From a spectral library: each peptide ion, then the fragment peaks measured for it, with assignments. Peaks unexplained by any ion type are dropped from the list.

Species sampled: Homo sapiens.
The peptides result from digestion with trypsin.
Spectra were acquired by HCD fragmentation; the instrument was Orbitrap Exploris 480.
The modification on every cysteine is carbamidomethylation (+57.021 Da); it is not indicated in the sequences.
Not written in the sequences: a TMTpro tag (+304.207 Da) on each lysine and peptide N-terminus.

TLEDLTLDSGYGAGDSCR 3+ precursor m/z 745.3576
136.076 61 immonium Y
158.092 10 y1-NH3
175.119 62 y1
187.144 13 internal LT-CO
197.128 10 internal LT-H2O
201.123 14 internal DL-CO
215.139 14 internal LT
229.118 11 internal DL
305.214 37 cleaved tag
312.155 15 internal DLT-H2O
330.166 11 internal DLT
406.262 17 b1
422.182 31 y3
519.346 19 b2
594.230 15 y5
630.377 10 b3-H2O
648.388 23 b3
665.268 12 y6
722.288 47 y7
763.415 100 b4
876.499 27 b5
885.351 13 y8
942.373 15 y9
959.537 29 b6-H2O
977.548 13 b6
1029.404 19 y10
1144.432 17 y11
P(correct): 99%

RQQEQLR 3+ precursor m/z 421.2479
112.087 23 immonium R-NH3
157.108 6 y1-H2O
158.092 29 y1-NH3
175.119 100 y1
231.162 7 b1++
271.177 9 y2-NH3
288.203 10 y2
305.215 15 cleaved tag
399.236 6 y3-NH3
416.262 20 y3
423.741 15 b4++
461.315 6 b1
487.771 15 b5++
527.293 5 y4-H2O
545.301 37 y4
572.348 6 b2-NH3
656.337 9 y5-NH3
673.364 17 y5
783.413 6 y6-H2O
784.394 12 y6-NH3
801.422 27 y6
P(correct): 99%

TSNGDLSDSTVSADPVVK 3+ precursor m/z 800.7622
159.076 4 internal SA
169.134 28 internal PV-CO
173.128 5 internal LS-CO
187.108 4 internal VS
197.128 18 internal PV
201.123 6 internal LS
203.066 10 internal SD
213.087 5 internal DP
274.104 5 internal SAD
305.214 14 cleaved tag
373.758 9 y4++
406.262 15 b1
451.320 62 y1
493.294 8 b2
550.389 60 y2
607.339 11 b3
649.457 14 y3
664.359 8 b4
746.510 76 y4
761.378 4 b5-H2O
762.359 7 b5-NH3
779.386 100 b5
861.536 10 y5
892.470 34 b6
979.502 13 b7
1019.606 8 y7
1094.529 19 b8
1163.550 5 b9-H2O
1181.561 5 b9
1264.598 15 b10-H2O
1282.611 5 b10
P(correct): 99%

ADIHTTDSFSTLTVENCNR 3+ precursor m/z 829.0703
110.071 100 immonium H
112.087 3 immonium R-NH3
120.081 5 immonium F
158.092 4 y1-NH3
175.119 10 y1
185.092 4 internal TT-H2O
203.103 3 internal TT
221.103 3 internal HT-H2O
239.114 5 internal HT
251.150 10 internal IH
272.135 5 y2-NH3
275.081 3 internal NC
289.162 4 y2
352.198 3 internal IHT
371.214 30 b4++
376.251 5 b1
412.733 10 b5-H2O++
421.738 20 b5++
432.166 3 y3-NH3
449.192 3 y3
463.257 8 b6-H2O++
472.262 3 b6++
491.279 89 b2
520.770 14 b7-H2O++
529.776 23 b7++
546.210 6 y4-NH3
563.236 18 y4
564.286 23 b8-H2O++
573.292 12 b8++
576.368 7 a3
604.363 71 b3
637.820 8 b9-H2O++
681.337 6 b10-H2O++
692.278 15 y5
713.427 6 a4
731.861 3 b11-H2O++
741.421 12 b4
791.347 15 y6
892.394 30 y7
1005.479 16 y8
1106.526 14 y9
1193.558 25 y10
1340.626 8 y11
1427.659 11 y12
1542.684 6 y13
1643.734 6 y14
1744.783 4 y15
P(correct): 99%